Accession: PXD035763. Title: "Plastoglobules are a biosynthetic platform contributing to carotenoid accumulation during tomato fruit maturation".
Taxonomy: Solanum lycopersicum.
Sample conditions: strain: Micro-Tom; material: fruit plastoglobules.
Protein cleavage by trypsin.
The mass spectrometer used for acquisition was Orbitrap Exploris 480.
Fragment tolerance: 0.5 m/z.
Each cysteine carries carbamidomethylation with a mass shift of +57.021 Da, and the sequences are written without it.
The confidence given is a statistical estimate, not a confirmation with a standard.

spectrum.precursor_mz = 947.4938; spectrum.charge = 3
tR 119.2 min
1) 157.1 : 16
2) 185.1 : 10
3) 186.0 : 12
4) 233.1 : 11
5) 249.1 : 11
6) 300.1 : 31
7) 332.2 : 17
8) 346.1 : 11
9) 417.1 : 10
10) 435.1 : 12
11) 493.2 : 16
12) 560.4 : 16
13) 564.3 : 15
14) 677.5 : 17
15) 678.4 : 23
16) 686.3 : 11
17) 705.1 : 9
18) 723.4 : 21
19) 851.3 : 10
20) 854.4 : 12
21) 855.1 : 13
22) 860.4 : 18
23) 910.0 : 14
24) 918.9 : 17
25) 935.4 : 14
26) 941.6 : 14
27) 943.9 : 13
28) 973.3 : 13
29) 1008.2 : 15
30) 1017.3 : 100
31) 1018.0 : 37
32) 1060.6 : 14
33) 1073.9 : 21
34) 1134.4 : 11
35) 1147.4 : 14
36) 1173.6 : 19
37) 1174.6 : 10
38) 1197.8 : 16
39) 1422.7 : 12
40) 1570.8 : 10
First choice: IADFTFIPVEHGEGLQILHYEVGQK
Certainty: 99%
Modifications: none
Molecular formula: C132H198N32O38
Calculated mass: 2839.4545 Da
Matched intensity: 53%
Cleavages seen: 13 of 24
Observed mass: 2839.460 Da
Order not shown by the fragments: I1-A2, P8-V9, G12-L18, E21-V22, G23-K25
Ions assigned: 157.1 = a2, 185.1 = b2, 300.1 = b3, 332.2 = y3, 560.4 = y5, 723.4 = y6, 854.4 = y15++, 860.4 = y7, 910.0 = y16-H2O++ or y24+++, 918.9 = y16++, 941.6 = p-H2O+++, 1008.2 = y18-H2O++, 1017.3 = y18++, 1073.9 = y19++, 1147.4 = y20++, 1197.8 = y21++, 1570.8 = y14